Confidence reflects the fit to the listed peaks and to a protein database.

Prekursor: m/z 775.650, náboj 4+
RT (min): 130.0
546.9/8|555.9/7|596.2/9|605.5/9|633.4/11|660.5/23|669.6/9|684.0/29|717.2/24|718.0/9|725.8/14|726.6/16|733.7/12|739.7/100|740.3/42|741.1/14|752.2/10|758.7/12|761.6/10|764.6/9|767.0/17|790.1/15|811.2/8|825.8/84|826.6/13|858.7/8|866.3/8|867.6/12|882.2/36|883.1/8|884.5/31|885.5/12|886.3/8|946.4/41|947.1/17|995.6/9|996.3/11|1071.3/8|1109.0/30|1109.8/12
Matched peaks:
555.9,b10++
605.5,b11++
633.4,y11++
684.0,y12++
725.8,b13++
739.7,y20+++
740.3,b6
741.1,b6 isotope
761.6,b14++
790.1,y14++
811.2,b15++
825.8,y15++
866.3,b8-H2O
867.6,b16++
882.2,y16++
884.5,b8
885.5,b8 isotope
946.4,y17++
995.6,y18++
1109.0,y20++
Possible sequences: {"(cam)-VHETDTGSPEVQIAVLTAEINAVNEHLR": "25%", "VH(cam)ETDTGSPEVQIAVLTAEINAVNEHLR": "5%", "none of these": "70%"}
Localization is not certain.
Precursor neutral mass: 3098.571 Da

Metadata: Taxon: Staphylococcus aureus subsp. aureus str. Newman. Experimental condition: strain: Newman; material: cells; medium: chemically defined medium without methionine; treatment: methionine addition after methionine deprivation; dose: 10 mM methionine; time: 60 min after methionine addition; method: Orbitrap Elite, label-free. Enzyme: trypsin. Ion dissociation was performed by CID. Fragment m/z values are accurate only to about 0.5.